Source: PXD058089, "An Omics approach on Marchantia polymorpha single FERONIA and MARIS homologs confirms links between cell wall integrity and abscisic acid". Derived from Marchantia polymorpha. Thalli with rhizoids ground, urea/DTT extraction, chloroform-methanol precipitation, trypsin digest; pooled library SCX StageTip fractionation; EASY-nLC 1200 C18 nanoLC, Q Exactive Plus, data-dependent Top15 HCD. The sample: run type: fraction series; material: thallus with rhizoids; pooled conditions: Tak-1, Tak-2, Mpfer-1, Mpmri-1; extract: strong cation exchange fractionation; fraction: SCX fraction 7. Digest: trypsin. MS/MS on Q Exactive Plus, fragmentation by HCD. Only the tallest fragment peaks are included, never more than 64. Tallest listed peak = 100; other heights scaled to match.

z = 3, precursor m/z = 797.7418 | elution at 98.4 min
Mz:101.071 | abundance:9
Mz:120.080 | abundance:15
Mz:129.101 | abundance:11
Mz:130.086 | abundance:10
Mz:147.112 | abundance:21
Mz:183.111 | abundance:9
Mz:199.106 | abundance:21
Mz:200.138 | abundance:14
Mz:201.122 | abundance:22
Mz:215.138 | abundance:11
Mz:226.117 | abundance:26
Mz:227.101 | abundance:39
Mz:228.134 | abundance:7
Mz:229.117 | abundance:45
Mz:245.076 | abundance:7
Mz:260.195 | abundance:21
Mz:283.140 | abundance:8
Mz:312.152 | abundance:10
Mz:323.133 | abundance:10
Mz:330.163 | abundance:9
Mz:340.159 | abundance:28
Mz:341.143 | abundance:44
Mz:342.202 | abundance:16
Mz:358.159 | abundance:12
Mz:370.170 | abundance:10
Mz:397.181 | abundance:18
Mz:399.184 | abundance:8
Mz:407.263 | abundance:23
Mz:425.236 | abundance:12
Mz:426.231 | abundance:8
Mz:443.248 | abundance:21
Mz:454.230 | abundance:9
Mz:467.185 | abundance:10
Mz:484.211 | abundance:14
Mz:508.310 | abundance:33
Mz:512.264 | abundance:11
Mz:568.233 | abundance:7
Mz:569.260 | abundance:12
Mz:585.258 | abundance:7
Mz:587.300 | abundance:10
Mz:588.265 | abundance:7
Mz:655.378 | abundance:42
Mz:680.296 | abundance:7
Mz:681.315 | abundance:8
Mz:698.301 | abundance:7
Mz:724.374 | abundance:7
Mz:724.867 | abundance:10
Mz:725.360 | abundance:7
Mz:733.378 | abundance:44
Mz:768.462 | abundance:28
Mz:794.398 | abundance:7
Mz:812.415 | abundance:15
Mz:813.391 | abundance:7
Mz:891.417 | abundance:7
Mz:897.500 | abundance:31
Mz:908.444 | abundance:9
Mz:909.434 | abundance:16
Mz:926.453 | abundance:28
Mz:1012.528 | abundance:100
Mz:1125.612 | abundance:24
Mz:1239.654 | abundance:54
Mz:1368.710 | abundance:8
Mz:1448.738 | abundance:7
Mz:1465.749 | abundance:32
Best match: LDLTSGPQNPENIDELFTFLK (prob. 0.99)
Elemental formula: C108H167N25O36; Share of listed intensity explained: 88%; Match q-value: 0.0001
Fragment assignments: 101.071 [immonium Q], 120.080 [immonium F], 129.101 [y(1)-H2O], 130.086 [y(1)-NH3], 147.112 [y(1)], 199.106 [PE-CO internal], 200.138 [NI-CO internal], 201.122 [a(2)], 215.138 [LT internal], 226.117 [PQ internal], 227.101 [PE internal], 228.134 [NI internal], 229.117 [b(2)], 245.076 [DE internal], 260.195 [y(2)], 283.140 [GPQ internal], 312.152 [DLT-H2O internal], 323.133 [NPE-H2O internal], 330.163 [DLT internal], 340.159 [PQN internal], 341.143 [NPE internal], 342.202 [b(3)], 358.159 [IDE internal], 370.170 [SGPQ internal], 397.181 [GPQN internal], 407.263 [y(3)], 425.236 [b(4)-H2O], 443.248 [b(4)], 454.230 [PENI internal], 508.310 [y(4)], 512.264 [b(5)-H2O], 587.300 [b(6)], 655.378 [y(5)], 680.296 [PQNPEN internal], 724.374 [y(12)-H2O^2+], 724.867 [y(12)-NH3^2+], 733.378 [y(12)^2+], 768.462 [y(6)], 794.398 [b(8)-H2O], 812.415 [b(8)], 897.500 [y(7)], 908.444 [b(9)-H2O], 909.434 [b(9)-NH3], 926.453 [b(9)], 1012.528 [y(8)], 1125.612 [y(9)], 1239.654 [y(10)], 1465.749 [y(12)]